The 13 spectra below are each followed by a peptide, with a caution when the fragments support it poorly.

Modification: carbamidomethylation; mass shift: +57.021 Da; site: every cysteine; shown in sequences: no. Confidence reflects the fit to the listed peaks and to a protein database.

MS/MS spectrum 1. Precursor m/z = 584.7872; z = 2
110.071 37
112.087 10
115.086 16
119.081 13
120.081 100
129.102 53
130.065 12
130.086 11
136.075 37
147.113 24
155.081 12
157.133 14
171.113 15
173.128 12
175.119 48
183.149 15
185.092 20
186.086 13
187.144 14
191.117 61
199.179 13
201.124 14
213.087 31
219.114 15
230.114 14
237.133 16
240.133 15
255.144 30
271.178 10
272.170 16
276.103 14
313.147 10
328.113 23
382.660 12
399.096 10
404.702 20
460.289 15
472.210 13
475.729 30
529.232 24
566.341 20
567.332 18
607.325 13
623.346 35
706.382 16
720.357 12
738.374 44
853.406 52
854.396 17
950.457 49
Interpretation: AFPDDYATLR [high]
Observed mass: 1167.560 Da
Fragment ions:
m/z 175.119: y1+
m/z 460.289: y4+
m/z 623.346: y5+
m/z 738.374: y6+
m/z 853.406: y7+
m/z 950.457: y8+
m/z 475.729: y8++
m/z 219.114: b2+
m/z 271.178: y2-NH3+
m/z 720.357: y6-H2O+
m/z 191.117: a2+
m/z 185.092: PD-CO internal
m/z 213.087: PD internal
m/z 328.113: PDD internal
m/z 112.087: imm. R-NH3
m/z 120.081: imm. F
m/z 136.075: imm. Y

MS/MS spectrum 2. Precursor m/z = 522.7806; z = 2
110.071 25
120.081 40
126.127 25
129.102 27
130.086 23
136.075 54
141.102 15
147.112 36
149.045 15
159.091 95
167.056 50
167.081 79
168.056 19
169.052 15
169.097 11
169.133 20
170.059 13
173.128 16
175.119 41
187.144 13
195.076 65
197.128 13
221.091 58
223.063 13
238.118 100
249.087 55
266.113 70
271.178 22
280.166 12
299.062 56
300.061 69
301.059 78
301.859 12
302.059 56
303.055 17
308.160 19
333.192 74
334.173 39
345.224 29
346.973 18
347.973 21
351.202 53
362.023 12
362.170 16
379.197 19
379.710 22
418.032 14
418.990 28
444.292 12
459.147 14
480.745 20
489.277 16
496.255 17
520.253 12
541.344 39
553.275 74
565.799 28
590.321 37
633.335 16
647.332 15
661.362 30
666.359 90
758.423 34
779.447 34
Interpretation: unknown
Observed mass: 1043.547 Da

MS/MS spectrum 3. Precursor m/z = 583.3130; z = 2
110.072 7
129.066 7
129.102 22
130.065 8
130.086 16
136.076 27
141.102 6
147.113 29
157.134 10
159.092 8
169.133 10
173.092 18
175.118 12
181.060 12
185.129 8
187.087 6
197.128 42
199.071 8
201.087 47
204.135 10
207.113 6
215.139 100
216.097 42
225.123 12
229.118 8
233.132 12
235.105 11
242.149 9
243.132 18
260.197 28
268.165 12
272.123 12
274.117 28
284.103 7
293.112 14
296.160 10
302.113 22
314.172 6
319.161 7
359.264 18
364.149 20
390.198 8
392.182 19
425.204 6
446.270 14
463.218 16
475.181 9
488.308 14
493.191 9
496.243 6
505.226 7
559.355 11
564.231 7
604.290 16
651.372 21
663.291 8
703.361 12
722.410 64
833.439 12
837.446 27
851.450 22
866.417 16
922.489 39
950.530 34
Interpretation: SQLDYIALSR [high]
Observed mass: 1164.611 Da
Fragment ions:
m/z 175.118: y1+
m/z 446.270: y4+
m/z 559.355: y5+
m/z 722.410: y6+
m/z 837.446: y7+
m/z 950.530: y8+
m/z 216.097: b2+
m/z 199.071: b2-NH3+
m/z 392.182: LDY internal
m/z 463.218: DYIA internal
m/z 136.076: imm. Y
Another precursor seems to contribute: ELAEAYEVLK, 2+, precursor 582.81. Ions: y1+ 147.113, b2+ 243.132, y2+ 260.197, b3+ 314.172, y3+ 359.264, y4+ 488.308, y5+ 651.372, y7+ 851.450, y8+ 922.489

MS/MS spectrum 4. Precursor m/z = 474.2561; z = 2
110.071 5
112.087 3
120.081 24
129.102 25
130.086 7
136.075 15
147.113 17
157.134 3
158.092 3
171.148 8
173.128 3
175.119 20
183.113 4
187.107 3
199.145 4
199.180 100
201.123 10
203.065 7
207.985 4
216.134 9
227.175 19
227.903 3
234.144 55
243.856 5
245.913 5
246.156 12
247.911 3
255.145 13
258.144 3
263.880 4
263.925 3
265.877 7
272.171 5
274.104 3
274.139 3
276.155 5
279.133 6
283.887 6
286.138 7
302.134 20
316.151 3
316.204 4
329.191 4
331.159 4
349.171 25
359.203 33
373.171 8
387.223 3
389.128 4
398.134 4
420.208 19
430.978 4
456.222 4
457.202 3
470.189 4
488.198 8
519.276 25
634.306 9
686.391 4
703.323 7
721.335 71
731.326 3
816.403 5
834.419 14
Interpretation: IISDACIR [high]
Observed mass: 946.498 Da
Fragment ions:
m/z 175.119: y1+
m/z 519.276: y4+
m/z 634.306: y5+
m/z 721.335: y6+
m/z 834.419: y7+
m/z 227.175: b2+
m/z 158.092: y1-NH3+
m/z 703.323: y6-H2O+
m/z 816.403: y7-H2O+
m/z 199.180: a2+
m/z 274.104: SDA internal
m/z 316.151: ISD internal
m/z 112.087: imm. R-NH3

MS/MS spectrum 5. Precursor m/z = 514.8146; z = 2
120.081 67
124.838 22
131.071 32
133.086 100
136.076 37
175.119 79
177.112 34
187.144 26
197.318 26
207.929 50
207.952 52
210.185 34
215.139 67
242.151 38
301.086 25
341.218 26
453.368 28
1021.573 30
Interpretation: no reliable match
Observed mass: 1027.615 Da

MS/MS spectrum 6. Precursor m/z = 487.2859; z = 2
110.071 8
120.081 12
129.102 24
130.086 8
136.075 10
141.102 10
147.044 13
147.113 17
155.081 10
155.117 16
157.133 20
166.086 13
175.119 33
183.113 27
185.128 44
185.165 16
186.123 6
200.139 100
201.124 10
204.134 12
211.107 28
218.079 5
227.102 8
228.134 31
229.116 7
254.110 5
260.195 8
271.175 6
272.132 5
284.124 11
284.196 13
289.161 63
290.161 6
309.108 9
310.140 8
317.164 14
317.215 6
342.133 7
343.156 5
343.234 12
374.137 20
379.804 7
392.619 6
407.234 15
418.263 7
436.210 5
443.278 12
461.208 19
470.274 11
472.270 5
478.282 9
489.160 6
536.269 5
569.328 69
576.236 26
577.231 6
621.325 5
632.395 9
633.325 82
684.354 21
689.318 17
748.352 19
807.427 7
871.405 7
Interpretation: QAAATLTLGK [moderate]
Observed mass: 972.557 Da
Fragment ions:
m/z 147.113: y1+
m/z 204.134: y2+
m/z 317.215: y3+
m/z 418.263: y4+
m/z 632.395: y6+
m/z 129.102: y1-H2O+
m/z 130.086: y1-NH3+
m/z 186.123: y2-H2O+
m/z 254.110: b3-NH3+
m/z 478.282: precursor-H2O++

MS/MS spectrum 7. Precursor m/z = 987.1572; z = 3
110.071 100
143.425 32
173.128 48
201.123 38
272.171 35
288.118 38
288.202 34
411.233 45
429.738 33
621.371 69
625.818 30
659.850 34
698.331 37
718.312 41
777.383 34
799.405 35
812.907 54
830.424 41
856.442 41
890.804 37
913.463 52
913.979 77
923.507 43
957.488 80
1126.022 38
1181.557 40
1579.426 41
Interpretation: no reliable match
Observed mass: 2958.450 Da

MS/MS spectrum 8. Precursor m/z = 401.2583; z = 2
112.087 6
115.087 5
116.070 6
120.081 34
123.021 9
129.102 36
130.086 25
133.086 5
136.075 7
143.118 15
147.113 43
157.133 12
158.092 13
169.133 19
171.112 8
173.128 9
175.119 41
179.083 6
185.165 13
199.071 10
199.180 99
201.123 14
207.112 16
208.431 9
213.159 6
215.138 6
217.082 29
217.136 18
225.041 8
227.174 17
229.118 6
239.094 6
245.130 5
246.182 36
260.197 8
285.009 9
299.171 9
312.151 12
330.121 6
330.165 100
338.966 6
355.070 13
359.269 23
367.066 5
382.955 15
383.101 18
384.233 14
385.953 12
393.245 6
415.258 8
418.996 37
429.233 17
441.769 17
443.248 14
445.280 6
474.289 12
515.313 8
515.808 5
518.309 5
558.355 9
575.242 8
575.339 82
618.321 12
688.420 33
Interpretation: IITDLVK [high]
Observed mass: 800.502 Da
Fragment ions:
m/z 147.113: y1+
m/z 246.182: y2+
m/z 359.269: y3+
m/z 474.289: y4+
m/z 575.339: y5+
m/z 688.420: y6+
m/z 227.174: b2+
m/z 443.248: b4+
m/z 129.102: y1-H2O+
m/z 130.086: y1-NH3+
m/z 199.180: a2+
m/z 330.165: ITD internal
m/z 429.233: TDLV internal

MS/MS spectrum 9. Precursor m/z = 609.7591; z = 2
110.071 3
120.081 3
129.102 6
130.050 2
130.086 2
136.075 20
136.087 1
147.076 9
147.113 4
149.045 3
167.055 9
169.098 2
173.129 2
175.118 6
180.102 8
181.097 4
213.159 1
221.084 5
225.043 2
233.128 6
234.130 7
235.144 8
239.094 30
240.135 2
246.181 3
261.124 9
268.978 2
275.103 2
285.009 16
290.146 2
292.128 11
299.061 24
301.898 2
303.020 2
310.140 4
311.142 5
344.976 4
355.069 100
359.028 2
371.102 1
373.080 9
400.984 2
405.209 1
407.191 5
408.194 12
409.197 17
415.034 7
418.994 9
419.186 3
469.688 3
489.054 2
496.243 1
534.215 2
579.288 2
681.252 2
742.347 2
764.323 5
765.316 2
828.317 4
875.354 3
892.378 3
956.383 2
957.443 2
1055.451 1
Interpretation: VYQFM[Oxidation]DEDR [high]
Observed mass: 1217.504 Da
Fragment ions:
m/z 175.118: y1+
m/z 290.146: y2+
m/z 419.186: y3+
m/z 534.215: y4+
m/z 681.252: y5+
m/z 828.317: y6+
m/z 956.383: y7+
m/z 764.323: y6-CH4SO+
m/z 892.378: y7-CH4SO+
m/z 469.688: y7-H2O++
m/z 235.144: a2+
m/z 120.081: imm. F
m/z 136.075: imm. Y

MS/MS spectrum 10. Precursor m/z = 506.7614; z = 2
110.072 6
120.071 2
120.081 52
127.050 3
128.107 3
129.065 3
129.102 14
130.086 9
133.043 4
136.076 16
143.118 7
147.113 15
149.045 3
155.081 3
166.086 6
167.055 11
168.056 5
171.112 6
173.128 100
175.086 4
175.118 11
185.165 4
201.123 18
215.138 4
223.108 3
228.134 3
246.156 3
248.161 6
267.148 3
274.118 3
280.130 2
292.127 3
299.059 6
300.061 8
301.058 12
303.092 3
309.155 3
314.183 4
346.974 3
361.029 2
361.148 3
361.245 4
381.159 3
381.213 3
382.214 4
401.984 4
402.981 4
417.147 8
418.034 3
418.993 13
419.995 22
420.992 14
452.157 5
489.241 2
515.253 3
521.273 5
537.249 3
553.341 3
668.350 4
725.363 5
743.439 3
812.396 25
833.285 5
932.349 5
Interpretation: unassigned
Observed mass: 1011.508 Da

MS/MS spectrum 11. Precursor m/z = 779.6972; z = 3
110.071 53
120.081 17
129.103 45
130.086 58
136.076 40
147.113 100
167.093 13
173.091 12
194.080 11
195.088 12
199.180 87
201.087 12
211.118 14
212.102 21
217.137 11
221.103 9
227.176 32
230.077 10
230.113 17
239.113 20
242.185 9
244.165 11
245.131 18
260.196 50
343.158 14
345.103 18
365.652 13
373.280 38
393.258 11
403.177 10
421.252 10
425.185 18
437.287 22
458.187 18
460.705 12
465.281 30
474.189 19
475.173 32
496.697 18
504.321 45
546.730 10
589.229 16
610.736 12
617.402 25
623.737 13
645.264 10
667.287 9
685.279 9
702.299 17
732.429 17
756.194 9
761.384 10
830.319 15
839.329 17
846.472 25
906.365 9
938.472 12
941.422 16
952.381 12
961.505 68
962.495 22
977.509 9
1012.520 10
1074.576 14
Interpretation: none found
Observed mass: 2336.070 Da

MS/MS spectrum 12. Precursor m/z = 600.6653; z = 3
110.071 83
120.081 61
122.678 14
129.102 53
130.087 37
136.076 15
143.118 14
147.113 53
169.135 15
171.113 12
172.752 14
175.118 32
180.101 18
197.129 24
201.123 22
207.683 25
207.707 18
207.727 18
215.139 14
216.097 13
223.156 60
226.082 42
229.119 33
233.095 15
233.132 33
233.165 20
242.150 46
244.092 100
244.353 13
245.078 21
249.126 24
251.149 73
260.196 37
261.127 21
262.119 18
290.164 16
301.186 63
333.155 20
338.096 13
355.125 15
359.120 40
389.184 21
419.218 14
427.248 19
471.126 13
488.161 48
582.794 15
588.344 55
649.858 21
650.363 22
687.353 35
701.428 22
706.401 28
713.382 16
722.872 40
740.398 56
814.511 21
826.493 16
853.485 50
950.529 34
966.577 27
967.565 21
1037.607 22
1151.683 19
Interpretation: AGLM[Oxidation]LFNALIGRPEPGK [very high]
Observed mass: 1798.974 Da
Fragment ions:
m/z 147.113: y1+
m/z 301.186: y3+
m/z 740.398: y7+
m/z 853.485: y8+
m/z 427.248: y8++
m/z 966.577: y9+
m/z 1037.607: y10+
m/z 649.858: y12++
m/z 706.401: y13++
m/z 242.150: b3+
m/z 389.184: b4+
m/z 129.102: y1-H2O+
m/z 130.087: y1-NH3+
m/z 333.155: FNA internal
m/z 120.081: imm. F
m/z 650.363: y12++ M+1

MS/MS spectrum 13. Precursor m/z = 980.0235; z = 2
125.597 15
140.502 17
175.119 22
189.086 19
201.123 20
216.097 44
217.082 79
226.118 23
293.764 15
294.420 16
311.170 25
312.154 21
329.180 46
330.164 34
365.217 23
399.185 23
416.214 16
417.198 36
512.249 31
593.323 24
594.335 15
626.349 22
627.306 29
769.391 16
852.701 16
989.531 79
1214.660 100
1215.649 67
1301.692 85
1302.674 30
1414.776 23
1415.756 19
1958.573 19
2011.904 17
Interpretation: SELSQLSPQPLWDIFAK [high]
Observed mass: 1958.032 Da
Fragment ions:
m/z 365.217: y3+
m/z 593.323: y5+
m/z 989.531: y8+
m/z 1214.660: y10+
m/z 1301.692: y11+
m/z 1414.776: y12+
m/z 217.082: b2+
m/z 330.164: b3+
m/z 417.198: b4+
m/z 201.123: y2-NH3+
m/z 312.154: b3-H2O+
m/z 399.185: b4-H2O+
m/z 189.086: a2+
m/z 216.097: SQ internal
m/z 226.118: PQ internal
m/z 311.170: LSQ-H2O internal
m/z 329.180: LSQ internal
m/z 416.214: SQLS internal
m/z 512.249: PLWD internal

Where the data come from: Proteins were subjected to digestion with trypsin. Measured on Q Exactive (HCD).